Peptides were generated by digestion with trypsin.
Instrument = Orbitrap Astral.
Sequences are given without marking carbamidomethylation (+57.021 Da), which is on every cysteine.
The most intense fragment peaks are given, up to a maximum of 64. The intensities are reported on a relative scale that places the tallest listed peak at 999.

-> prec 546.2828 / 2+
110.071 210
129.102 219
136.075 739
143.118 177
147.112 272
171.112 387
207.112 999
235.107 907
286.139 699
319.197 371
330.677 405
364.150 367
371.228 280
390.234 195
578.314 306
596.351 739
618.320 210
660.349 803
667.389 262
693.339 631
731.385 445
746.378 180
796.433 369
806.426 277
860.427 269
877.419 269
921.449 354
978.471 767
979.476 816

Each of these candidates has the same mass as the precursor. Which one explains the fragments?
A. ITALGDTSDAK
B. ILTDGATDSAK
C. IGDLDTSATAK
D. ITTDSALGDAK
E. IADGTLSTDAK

C, IGDLDTSATAK. Per candidate, the matched b and y ions number 3 for A, 2 for B, 10 for C, 3 for D and 2 for E.

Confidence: very high, 99%
Peak annotations:
- 129.102: y1-18
- 143.118: a2
- 147.112: y1
- 171.112: b2
- 286.139: b3
- 319.197: y3
- 390.234: y4
- 578.314: y6
- 693.339: y7
- 806.426: y8
- 921.449: y9
- 978.471: y10
- 979.476: y10 M+1